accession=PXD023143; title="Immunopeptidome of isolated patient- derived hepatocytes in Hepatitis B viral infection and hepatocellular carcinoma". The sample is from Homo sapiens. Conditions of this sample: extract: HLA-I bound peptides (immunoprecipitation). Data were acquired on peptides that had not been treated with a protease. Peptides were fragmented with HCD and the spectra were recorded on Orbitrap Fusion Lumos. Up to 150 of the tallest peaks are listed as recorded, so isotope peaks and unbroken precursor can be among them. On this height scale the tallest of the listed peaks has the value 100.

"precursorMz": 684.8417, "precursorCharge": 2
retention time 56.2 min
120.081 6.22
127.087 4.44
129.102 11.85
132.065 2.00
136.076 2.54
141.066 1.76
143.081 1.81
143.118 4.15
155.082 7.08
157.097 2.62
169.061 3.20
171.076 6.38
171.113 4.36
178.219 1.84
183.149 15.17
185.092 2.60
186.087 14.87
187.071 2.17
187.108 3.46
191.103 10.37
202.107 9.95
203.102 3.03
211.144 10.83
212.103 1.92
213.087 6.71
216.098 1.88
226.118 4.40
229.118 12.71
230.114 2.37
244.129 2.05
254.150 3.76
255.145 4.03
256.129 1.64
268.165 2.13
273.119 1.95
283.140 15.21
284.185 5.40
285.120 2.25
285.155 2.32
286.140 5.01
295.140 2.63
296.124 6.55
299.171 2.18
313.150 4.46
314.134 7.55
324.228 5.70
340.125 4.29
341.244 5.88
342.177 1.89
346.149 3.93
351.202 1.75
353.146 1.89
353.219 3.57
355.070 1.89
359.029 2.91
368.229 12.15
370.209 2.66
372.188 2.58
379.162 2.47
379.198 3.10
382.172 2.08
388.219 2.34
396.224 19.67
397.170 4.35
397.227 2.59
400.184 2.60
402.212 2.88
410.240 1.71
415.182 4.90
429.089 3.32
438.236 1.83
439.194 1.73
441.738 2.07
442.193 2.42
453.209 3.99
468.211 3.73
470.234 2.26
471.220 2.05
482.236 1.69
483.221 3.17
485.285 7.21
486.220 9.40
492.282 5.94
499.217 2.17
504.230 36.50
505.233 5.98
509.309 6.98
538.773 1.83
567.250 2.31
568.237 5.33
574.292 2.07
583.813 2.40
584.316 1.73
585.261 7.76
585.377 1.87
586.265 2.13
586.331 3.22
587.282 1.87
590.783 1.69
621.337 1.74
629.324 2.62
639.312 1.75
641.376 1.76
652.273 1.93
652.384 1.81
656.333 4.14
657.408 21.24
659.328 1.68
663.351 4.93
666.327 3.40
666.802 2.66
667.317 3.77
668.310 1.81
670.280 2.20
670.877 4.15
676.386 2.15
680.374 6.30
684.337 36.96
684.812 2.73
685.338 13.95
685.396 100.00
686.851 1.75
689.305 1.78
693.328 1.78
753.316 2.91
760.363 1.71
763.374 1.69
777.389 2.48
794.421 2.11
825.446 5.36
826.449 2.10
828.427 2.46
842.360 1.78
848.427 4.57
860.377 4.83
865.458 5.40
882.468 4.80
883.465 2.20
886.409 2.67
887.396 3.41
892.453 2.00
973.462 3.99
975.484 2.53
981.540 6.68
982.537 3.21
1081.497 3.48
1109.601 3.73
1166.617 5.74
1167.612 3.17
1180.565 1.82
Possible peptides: {"ANPIIGNGGAPDTTA": 0.99}
Mods: none; Theoretical neutral mass: 1367.6681 Da; Share of listed intensity explained: 28%; Bond coverage: 8 of 14; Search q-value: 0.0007; From protein: Carbamoyl-phosphate synthase [ammonia], mitochondrial (CPS1, P31327); Neutral mass: 1367.669 Da; Order taken from the database: A1-N2, G6-N7, P11-T13, T14-A15
Fragment assignments: 191.103 -> y2; 504.230 -> y5; 689.305 -> y8; 860.377 -> y10; 973.462 -> y11; 186.087 -> b2; 283.140 -> b3; 396.224 -> b4; 509.309 -> b5; 680.374 -> b7; 794.421 -> b9; 865.458 -> b10; 486.220 -> y5-H2O; 842.360 -> y10-H2O; 169.061 -> b2-NH3; 379.198 -> b4-NH3; 492.282 -> b5-NH3; 663.351 -> b7-NH3; 777.389 -> b9-NH3; 848.427 -> b10-NH3; 255.145 -> a3; 368.229 -> a4; 226.118 -> internal-GAP; 285.155 -> internal-IGN; 296.124 -> internal-PDT-H2O; 314.134 -> internal-PDT; 324.228 -> internal-PII; 342.177 -> internal-IGNG; 415.182 -> internal-PDTT; 397.227 -> b4 13C; 505.233 -> y5 13C